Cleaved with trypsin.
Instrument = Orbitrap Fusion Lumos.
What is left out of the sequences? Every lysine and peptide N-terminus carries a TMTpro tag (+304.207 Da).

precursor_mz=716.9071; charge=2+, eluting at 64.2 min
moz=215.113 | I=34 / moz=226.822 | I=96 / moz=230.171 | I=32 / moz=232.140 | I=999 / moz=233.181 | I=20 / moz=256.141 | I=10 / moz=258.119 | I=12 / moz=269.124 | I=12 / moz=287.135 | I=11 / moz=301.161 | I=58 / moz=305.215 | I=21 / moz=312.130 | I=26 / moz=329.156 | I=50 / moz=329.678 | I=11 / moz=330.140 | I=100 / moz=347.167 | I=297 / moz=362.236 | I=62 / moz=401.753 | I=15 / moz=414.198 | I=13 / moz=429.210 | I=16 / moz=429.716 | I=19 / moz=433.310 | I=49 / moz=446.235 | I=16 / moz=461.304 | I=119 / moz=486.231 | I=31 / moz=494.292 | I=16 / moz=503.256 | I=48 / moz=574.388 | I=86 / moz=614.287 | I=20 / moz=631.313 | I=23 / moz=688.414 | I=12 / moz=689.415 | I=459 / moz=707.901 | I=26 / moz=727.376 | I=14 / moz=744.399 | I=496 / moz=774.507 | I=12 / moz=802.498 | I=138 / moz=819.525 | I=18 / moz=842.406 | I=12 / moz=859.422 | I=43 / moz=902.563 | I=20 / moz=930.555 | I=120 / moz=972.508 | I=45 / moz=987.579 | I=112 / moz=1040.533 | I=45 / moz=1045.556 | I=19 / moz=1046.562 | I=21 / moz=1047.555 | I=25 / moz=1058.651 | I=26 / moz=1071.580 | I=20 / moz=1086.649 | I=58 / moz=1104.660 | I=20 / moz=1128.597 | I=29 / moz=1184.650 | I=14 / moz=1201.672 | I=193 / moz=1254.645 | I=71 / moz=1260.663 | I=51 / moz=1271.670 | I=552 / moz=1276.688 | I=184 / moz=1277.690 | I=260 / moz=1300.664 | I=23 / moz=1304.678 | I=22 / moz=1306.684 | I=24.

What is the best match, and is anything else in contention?
GVLDLQGVN[Deamidated]GR [0.99]

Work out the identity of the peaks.
y2-NH3+ at 215.113; y2+ at 232.140; cleaved tag at 305.215; y3-H2O+ at 329.156; y3-NH3+ at 330.140; y3+ at 347.167; b1+ at 362.236; int DLQG at 414.198; y4-NH3+ at 429.210; a2+ at 433.310; y4+ at 446.235; b2+ at 461.304; y5-NH3+ at 486.231; y5+ at 503.256; b3+ at 574.388; y6-NH3+ at 614.287; y6+ at 631.313; b4+ at 689.415; prec-H2O++ at 707.901; y7-NH3+ at 727.376; y7+ at 744.399; a5+ at 774.507; b5+ at 802.498; y8-NH3+ at 842.406; y8+ at 859.422; a6+ at 902.563; b6+ at 930.555; y9+ at 972.508; b7+ at 987.579; a8+ at 1058.651; y10+ at 1071.580; b8+ at 1086.649; b9-NH3+ at 1184.650; b9+ at 1201.672

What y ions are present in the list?
y2, y3, y4, y5, y6, y7, y8, y9 and y10.